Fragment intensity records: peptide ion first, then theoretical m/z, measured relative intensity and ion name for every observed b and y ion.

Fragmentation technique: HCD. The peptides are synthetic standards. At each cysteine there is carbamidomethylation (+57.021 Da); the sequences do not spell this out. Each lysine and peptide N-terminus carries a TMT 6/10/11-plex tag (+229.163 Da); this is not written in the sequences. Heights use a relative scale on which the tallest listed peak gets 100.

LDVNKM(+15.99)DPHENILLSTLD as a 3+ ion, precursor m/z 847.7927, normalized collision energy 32
picco 247.129 int. 9 [y2]
picco 343.254 int. 2 [b1]
picco 348.177 int. 2 [y3]
picco 435.209 int. 2 [y4]
picco 458.281 int. 5 [b2]
picco 514.829 int. 2 [b5++]
picco 588.347 int. 2 [b6++]
picco 645.860 int. 100 [b7++]
picco 694.386 int. 2 [b8++]
picco 762.916 int. 5 [b9++]
picco 827.437 int. 6 [b10++]
picco 884.459 int. 7 [b11++]
picco 941.001 int. 6 [b12++]
picco 997.543 int. 7 [b13++]
picco 1054.085 int. 3 [b14++]
picco 1251.658 int. 2 [y11]
picco 1290.713 int. 3 [b7]

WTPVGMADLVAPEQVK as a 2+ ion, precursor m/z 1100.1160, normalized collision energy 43
picco 376.276 int. 69 [y1]
picco 416.250 int. 100 [b1]
picco 475.344 int. 24 [y2]
picco 517.297 int. 76 [b2]
picco 603.403 int. 23 [y3]
picco 713.418 int. 19 [b4]
picco 715.400 int. 2 [y11++]
picco 732.445 int. 5 [y4]
picco 770.440 int. 24 [b5]
picco 829.498 int. 72 [y5]
picco 900.535 int. 27 [y6]
picco 901.480 int. 13 [b6]
picco 972.517 int. 5 [b7]
picco 999.604 int. 5 [y7]
picco 1087.544 int. 38 [b8]
picco 1112.688 int. 4 [y8]
picco 1200.628 int. 11 [b9]
picco 1299.697 int. 8 [b10]

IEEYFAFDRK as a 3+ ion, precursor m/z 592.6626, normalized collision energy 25
picco 266.692 int. 100 [y2++]
picco 343.254 int. 6 [b1]
picco 376.276 int. 8 [y1]
picco 433.258 int. 5 [y5++]
picco 472.297 int. 10 [b2]
picco 588.324 int. 50 [y7++]
picco 601.339 int. 19 [b3]
picco 652.845 int. 8 [y8++]
picco 700.856 int. 7 [b9++]
picco 717.367 int. 19 [y9++]
picco 764.403 int. 16 [b4]
picco 911.471 int. 11 [b5]
picco 982.508 int. 15 [b6]
picco 1244.604 int. 39 [b8]

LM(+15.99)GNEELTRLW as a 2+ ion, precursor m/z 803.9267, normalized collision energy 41
picco 205.097 int. 29 [y1]
picco 318.181 int. 23 [y2]
picco 343.254 int. 100 [b1]
picco 474.282 int. 33 [y3]
picco 490.290 int. 11 [b2]
picco 547.311 int. 7 [b3]
picco 575.330 int. 19 [y4]
picco 645.340 int. 5 [b9++]
picco 661.354 int. 12 [b4]
picco 688.414 int. 55 [y5]
picco 790.397 int. 19 [b5]
picco 817.457 int. 43 [y6]
picco 919.439 int. 29 [b6]
picco 946.499 int. 13 [y7]
picco 1032.523 int. 9 [b7]
picco 1060.542 int. 11 [y8]
picco 1117.564 int. 59 [y9]

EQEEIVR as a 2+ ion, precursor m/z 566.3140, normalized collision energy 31
picco 175.119 int. 100 [y1]
picco 274.187 int. 8 [y2]
picco 359.213 int. 22 [b1]
picco 387.271 int. 36 [y3]
picco 487.271 int. 11 [b2]
picco 516.314 int. 29 [y4]
picco 616.314 int. 37 [b3]
picco 645.357 int. 10 [y5]
picco 745.357 int. 100 [b4]
picco 773.415 int. 27 [y6]
picco 858.441 int. 92 [b5]
picco 957.509 int. 69 [b6]

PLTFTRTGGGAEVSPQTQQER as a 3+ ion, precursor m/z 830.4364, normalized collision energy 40
picco 175.119 int. 100 [y1]
picco 304.162 int. 10 [y2]
picco 432.220 int. 13 [y3]
picco 440.307 int. 21 [b2]
picco 443.723 int. 11 [y7++]
picco 541.355 int. 21 [b3]
picco 560.279 int. 8 [y4]
picco 609.346 int. 6 [b10++]
picco 644.864 int. 11 [b11++]
picco 661.326 int. 22 [y5]
picco 688.423 int. 19 [b4]
picco 709.385 int. 59 [b12++]
picco 758.920 int. 16 [b13++]
picco 802.436 int. 31 [b14++]
picco 886.438 int. 56 [y7]
picco 965.515 int. 12 [b17++]
picco 973.470 int. 48 [y8]
picco 1025.501 int. 17 [y19++]
picco 1029.545 int. 9 [b18++]
picco 1072.538 int. 37 [y9]
picco 1158.095 int. 23 [b20++]
picco 1201.581 int. 15 [y10]
picco 1443.682 int. 18 [y14]
picco 1544.730 int. 13 [y15]

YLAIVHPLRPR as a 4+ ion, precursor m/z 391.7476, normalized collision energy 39
picco 175.119 int. 8 [y1]
picco 259.161 int. 3 [y6+++]
picco 271.182 int. 2 [y4++]
picco 272.172 int. 15 [y2]
picco 319.708 int. 59 [y5++]
picco 388.238 int. 27 [y6++]
picco 393.234 int. 100 [b1]
picco 428.273 int. 2 [y3]
picco 437.772 int. 9 [y7++]
picco 494.314 int. 5 [y8++]
picco 506.318 int. 67 [b2]
picco 529.833 int. 3 [y9++]
picco 541.357 int. 4 [y4]
picco 577.355 int. 50 [b3]
picco 638.410 int. 40 [y5]
picco 690.439 int. 7 [b4]
picco 775.469 int. 2 [y6]

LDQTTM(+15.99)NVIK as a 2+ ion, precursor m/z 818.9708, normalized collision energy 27
picco 343.254 int. 36 [b1]
picco 376.276 int. 91 [y1]
picco 458.281 int. 100 [b2]
picco 489.360 int. 36 [y2]
picco 586.340 int. 18 [b3]
picco 687.387 int. 9 [b4]
picco 702.471 int. 9 [y4]
picco 788.435 int. 9 [b5]
picco 1179.661 int. 9 [y8]
picco 1261.666 int. 9 [b9]